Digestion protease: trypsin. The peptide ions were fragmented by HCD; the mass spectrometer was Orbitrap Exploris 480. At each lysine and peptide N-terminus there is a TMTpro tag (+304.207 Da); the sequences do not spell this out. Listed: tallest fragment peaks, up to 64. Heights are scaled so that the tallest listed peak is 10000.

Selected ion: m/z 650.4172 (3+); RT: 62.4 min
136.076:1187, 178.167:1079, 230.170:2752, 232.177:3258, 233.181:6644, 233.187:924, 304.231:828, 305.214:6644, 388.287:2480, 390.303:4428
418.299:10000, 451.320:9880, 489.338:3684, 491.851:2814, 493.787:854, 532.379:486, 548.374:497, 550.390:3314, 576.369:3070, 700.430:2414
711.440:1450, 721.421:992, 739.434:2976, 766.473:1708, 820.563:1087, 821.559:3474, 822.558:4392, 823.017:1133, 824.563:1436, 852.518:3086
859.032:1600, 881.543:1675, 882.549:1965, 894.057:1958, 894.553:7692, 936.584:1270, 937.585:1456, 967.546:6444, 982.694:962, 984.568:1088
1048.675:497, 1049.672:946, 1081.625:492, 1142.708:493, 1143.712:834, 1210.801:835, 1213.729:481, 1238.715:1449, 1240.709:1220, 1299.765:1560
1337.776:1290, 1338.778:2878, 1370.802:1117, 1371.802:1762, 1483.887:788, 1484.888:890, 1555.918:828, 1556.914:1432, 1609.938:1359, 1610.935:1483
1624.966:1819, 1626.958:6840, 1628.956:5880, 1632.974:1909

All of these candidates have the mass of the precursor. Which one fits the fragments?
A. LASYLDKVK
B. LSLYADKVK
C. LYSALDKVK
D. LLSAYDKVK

A (LASYLDKVK). Number of matched b and y ions: 13 for A, 9 for B, 11 for C and 9 for D.

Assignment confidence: 99%
Peak assignments: Imm-Y at 136.08 | cleaved tag at 305.21 | a1 at 390.30 | b1 at 418.30 | y1 at 451.32 | b2 at 489.34 | y3(2+) at 491.85 | y2-H2O at 532.38 | a3 at 548.37 | y2 at 550.39 | b3 at 576.37 | b7(2+) at 700.43 | a4 at 711.44 | b4-H2O at 721.42 | b4 at 739.43 | y8(2+) at 766.47 | b5 at 852.52 | b6 at 967.55 | y3 at 982.69 | y5 at 1210.80